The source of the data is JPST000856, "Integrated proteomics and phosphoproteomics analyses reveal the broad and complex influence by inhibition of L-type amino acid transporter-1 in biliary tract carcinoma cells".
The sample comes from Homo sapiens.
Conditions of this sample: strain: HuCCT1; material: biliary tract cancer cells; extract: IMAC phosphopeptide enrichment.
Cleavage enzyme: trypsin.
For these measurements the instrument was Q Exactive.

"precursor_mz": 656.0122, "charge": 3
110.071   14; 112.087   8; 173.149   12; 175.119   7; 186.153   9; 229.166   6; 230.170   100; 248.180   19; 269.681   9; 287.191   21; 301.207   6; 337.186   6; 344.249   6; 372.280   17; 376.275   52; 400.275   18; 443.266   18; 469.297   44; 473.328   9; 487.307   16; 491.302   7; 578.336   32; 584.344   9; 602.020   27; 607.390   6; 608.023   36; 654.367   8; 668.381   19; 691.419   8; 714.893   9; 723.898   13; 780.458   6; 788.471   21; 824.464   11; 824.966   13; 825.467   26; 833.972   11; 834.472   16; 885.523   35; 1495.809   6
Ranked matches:
- [+229.1629]-GIS[+79.9663]PM[+15.9949]NRPPLSDK[+229.1629] (high)
Modifications: a TMT 6/10/11-plex tag on the N-terminus, phosphorylation on S3, oxidation on M5 and a TMT 6/10/11-plex tag on K13; Chemical formula: C76[13C]8H143N20[15N]2O27PS; Monoisotopic mass: 1965.0160 Da; Mass error: -0.6 ppm; Intensity explained: 53%; Organism: Homo sapiens; Measured neutral mass: 1965.015 Da
Identified fragments: y1 = 376.28, y2 = 491.30, y3 = 578.34, y4 = 691.42, y5 = 788.47, y6 = 885.52, y6^2 = 443.27, b1 = 287.19, b2 = 400.28, b3-H3PO4 = 469.30, a2 = 372.28, imm. R-NH3 = 112.09, intact tag = 230.17